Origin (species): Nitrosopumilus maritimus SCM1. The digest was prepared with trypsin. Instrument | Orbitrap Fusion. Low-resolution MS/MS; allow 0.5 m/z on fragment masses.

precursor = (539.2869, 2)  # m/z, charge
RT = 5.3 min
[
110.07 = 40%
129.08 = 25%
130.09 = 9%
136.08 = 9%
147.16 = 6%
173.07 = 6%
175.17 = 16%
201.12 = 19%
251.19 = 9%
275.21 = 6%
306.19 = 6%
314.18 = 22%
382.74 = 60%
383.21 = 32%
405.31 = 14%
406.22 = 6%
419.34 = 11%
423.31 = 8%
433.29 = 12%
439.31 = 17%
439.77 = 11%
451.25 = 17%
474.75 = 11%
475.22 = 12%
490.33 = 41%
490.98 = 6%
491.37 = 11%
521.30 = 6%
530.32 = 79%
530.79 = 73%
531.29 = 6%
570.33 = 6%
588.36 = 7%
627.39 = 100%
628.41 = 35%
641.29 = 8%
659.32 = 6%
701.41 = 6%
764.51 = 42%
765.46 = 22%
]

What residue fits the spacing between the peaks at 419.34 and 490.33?
The step is 70.99; alanine (A) has residue mass 71.04 and matches it.

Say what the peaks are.
y1 = 175.17; y2 = 306.19; y3 = 419.34; y4 = 490.33; y5 = 627.39; y6 = 764.51; y6^2 = 382.74; y7^2 = 439.31; y8^2 = 474.75; b2 = 201.12; b3 = 314.18; b4 = 451.25; b5 = 588.36; b6 = 659.32; b4-H2O = 433.29; b5-H2O = 570.33; b6-H2O = 641.29; a2 = 173.07; a4 = 423.31; precursor-H2O^2 = 530.32; imm. H = 110.07; y5+i = 628.41; y6+i = 765.46

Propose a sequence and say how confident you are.
EAIHHAIMR (high, 99%)

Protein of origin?
Sulfate adenylyltransferase (sat, A9A541), residues 264 to 272.

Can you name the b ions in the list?
b2, b3, b4, b5 and b6.